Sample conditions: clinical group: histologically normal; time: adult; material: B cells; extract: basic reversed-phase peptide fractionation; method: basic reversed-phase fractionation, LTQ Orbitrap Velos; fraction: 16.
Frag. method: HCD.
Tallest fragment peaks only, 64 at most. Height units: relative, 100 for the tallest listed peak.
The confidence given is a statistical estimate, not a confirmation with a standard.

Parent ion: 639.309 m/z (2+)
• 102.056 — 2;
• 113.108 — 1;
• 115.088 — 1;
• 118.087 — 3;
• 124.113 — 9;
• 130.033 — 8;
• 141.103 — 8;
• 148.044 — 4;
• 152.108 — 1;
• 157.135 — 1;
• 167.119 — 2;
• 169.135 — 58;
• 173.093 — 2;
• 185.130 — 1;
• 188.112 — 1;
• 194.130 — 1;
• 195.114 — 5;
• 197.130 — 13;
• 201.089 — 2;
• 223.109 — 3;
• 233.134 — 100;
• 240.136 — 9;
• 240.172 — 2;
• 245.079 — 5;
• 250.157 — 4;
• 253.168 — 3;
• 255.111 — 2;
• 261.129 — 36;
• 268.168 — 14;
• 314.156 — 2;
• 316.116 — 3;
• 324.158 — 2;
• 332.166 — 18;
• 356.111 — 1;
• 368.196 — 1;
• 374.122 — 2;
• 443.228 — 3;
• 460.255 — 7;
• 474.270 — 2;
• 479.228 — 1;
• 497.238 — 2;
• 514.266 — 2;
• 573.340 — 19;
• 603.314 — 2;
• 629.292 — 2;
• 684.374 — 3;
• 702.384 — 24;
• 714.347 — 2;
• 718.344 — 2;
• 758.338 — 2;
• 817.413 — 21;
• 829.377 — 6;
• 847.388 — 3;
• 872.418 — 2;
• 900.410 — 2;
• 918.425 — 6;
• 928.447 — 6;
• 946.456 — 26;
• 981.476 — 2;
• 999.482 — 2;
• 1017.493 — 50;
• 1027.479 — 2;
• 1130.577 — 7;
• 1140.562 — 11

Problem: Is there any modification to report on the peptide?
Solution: Yes, the following: oxidation on M1.

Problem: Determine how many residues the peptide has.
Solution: It contains 11 residues.

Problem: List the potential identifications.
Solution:
1) M[Oxidation]LAEDELRDAV: 0.99

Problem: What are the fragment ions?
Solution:
233.134 → a2
1017.493 → y9
261.129 → b2
946.456 → y8
702.384 → y6
817.413 → y7
573.340 → y5
332.166 → b3
268.168 → b3-CH4SO
197.130 → b2-CH4SO
1130.577 → y10
460.255 → y4
928.447 → y8-H2O
245.079 → ED internal
443.228 → y4-NH3
684.374 → y6-H2O
118.087 → y1
316.116 → AED internal
374.122 → EDE internal
314.156 → b3-H2O
173.093 → AE-CO internal
201.089 → AE internal
102.056 → imm. E
999.482 → y9-H2O
514.266 → DELR internal
479.228 → b8-NH3 2+
356.111 → EDE-H2O internal
185.130 → LA internal
157.135 → LA-CO internal

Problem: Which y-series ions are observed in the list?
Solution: y1, y4, y5, y6, y7, y8, y9 and y10.

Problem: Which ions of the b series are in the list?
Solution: b2 and b3.

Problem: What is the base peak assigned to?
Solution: For m/z 233.134, the assignment is a2: the first 2 residues (ML), charge 1+, minus CO.

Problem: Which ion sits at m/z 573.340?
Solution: The m/z 573.340 peak is y5, meaning the last 5 residues (LRDAV), charge 1+.